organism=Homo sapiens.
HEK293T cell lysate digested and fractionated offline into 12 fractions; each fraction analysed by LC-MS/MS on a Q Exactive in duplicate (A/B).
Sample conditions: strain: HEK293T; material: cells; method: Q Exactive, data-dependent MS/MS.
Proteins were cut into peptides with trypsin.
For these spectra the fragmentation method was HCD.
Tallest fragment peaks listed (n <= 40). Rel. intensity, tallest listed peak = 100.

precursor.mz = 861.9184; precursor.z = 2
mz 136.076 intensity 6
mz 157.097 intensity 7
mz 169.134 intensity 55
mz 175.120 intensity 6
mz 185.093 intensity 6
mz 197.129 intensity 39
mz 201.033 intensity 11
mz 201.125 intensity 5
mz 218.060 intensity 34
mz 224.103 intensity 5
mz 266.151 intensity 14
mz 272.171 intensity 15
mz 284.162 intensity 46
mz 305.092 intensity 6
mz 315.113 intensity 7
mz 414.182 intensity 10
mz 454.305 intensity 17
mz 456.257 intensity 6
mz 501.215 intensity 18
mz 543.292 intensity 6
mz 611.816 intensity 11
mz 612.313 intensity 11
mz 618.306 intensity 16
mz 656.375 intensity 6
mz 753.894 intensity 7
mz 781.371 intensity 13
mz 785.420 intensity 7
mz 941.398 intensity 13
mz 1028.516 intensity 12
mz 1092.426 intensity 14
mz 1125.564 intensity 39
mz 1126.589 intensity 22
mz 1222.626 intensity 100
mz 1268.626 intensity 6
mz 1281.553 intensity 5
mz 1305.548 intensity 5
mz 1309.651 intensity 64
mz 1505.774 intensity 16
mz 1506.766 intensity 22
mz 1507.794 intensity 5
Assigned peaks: 157.097 -> SP-CO internal, 169.134 -> PV-CO internal, 175.120 -> y1, 185.093 -> SP internal, 197.129 -> PV internal, 201.125 -> LS internal, 218.060 -> b2, 266.151 -> PVS-H2O internal, 272.171 -> y2, 284.162 -> PVS internal, 315.113 -> b3, 414.182 -> b4, 456.257 -> y4, 501.215 -> b5, 543.292 -> y5, 611.816 -> y11^2, 612.313 -> y11^2 isotope, 656.375 -> y6, 785.420 -> y7, 1028.516 -> y9, 1125.564 -> y10, 1222.626 -> y11, 1309.651 -> y12, 1505.774 -> y14, 1506.766 -> y14 isotope
Interpretation: GC[Carbamidomethyl]PVSPPGWELSPSPR [99%]
PTMs: carbamidomethylation on C2
Molecular formula: C76H115N21O23S
Error: +1.6 ppm
Explained intensity: 79%
Protein match: Probable tRNA (uracil-O(2)-)-methyltransferase (TRMT44, Q8IYL2)
Residues: 529-544
Species: Homo sapiens
Precursor neutral mass: 1721.822 Da